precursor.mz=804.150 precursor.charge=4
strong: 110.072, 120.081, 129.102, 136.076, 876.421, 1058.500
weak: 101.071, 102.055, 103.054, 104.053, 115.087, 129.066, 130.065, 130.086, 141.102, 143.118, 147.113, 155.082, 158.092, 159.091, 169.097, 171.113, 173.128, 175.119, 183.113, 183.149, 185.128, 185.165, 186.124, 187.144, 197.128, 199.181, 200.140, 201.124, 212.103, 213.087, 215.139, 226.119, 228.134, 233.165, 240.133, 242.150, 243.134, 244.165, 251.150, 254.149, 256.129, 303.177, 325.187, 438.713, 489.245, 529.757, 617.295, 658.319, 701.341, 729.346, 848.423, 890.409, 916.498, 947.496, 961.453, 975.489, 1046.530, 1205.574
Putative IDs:
1. DGRSEIAFVATGTNLSLQFFPASWQGEQR via the M+1 peak | 90%
Mods: none | Molecular formula: C143H214N40O45 | Explained intensity: 62% | Protein match: Core-binding factor subunit beta (CBFB, Q13951) | Location: 50-78 | Species: Homo sapiens | Observed mass: 3212.571 Da (M+1 peak)
Ions assigned:
imm. Q 101.071
imm. E 102.055
imm. F 120.081
int(PA-CO) 141.102
int(VA-CO) 143.118
y1-NH3 158.092
imm. W 159.091
int(PA) 169.097
int(VA) 171.113
int(LS-CO) 173.128
y1 175.119
int(LS-H2O) 183.113
int(IA) 185.128
int(NL-CO) 200.140
int(LS) 201.124
int(EI-CO) 215.139
int(NL) 228.134
int(LQ) 242.150
int(EI) 243.134
int(PAS) 256.129
y2 303.177
b8(2+) 438.713
y4 489.245
y9(2+) 529.757
y5 617.295
b6 658.319
b14-H2O(2+) 701.341
b7 729.346
a8 848.423
b8 876.421
y7 890.409
a9 947.496
y8 961.453
b9 975.489
b10 1046.530
y9 1058.500
y10 1205.574

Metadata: Species sampled: Homo sapiens. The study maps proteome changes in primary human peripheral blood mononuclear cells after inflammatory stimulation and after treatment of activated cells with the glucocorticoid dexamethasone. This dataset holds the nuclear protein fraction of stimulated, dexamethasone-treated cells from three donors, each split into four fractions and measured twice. Conditions of this sample: material: peripheral blood mononuclear cells; treatment: inflammatory stimulation plus dexamethasone; extract: nuclear proteins; method: Q Exactive LC-MS/MS. Cleavage enzyme: trypsin. Spectra were acquired by HCD fragmentation.